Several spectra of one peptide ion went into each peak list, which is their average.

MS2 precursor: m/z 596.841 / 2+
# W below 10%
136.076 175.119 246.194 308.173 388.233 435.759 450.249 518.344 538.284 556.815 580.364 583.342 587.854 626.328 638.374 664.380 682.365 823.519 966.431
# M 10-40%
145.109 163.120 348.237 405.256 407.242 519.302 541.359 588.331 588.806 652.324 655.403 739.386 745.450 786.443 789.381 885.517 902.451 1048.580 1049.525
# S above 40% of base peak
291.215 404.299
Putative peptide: (itraq4)-YVMNHLK(itraq4) (confident, 99%)
Mods: an iTRAQ 4-plex tag on the N-terminus and an iTRAQ 4-plex tag on K7; Monoisotopic mass: 1191.6678 Da; Explained intensity: 58%; Order not shown by the fragments: none
Fragment assignments: 136.076 -> imm. Y | 145.109 -> tag ion | 291.215 -> y1 | 308.173 -> b1 | 404.299 -> y2 | 407.242 -> b2 | 538.284 -> b3 | 541.359 -> y3 | 588.331 -> p-NH3^2 | 638.374 -> y4-NH3 | 652.324 -> b4 | 655.403 -> y4 | 786.443 -> y5 | 789.381 -> b5 | 885.517 -> y6

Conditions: Origin (species): Plasmodium falciparum. The fragmentation method was HCD.